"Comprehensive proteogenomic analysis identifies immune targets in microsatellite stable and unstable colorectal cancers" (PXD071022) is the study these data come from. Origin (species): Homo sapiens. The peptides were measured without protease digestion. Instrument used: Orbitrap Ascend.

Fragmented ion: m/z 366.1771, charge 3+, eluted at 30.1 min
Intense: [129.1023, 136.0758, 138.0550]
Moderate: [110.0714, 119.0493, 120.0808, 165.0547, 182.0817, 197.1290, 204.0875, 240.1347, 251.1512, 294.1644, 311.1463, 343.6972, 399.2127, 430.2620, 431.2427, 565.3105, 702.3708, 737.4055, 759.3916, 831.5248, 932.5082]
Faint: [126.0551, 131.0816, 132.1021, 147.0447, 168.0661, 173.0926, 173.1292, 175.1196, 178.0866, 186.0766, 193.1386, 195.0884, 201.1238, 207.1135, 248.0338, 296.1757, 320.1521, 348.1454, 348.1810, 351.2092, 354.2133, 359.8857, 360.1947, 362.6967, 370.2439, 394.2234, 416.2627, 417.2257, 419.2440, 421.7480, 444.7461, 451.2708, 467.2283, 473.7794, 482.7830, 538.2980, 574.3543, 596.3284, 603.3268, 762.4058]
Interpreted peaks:
- y1 +Y, 182.0817
- y3 +RL, 451.2708
- y4 +N, 565.3105
- y5 +H, 702.3708
- y6 +G, 759.3916
- y8(2+) +SS, 467.2283
- H immonium, 110.0714
- Y immonium, 136.0758
Rank 1: YSSGHNRLY
Confidence: 99%
Calculated monoisotopic mass: 1095.5098 Da
Matched intensity: 27%
Taxon: Homo sapiens
Order taken from the database: R7-L8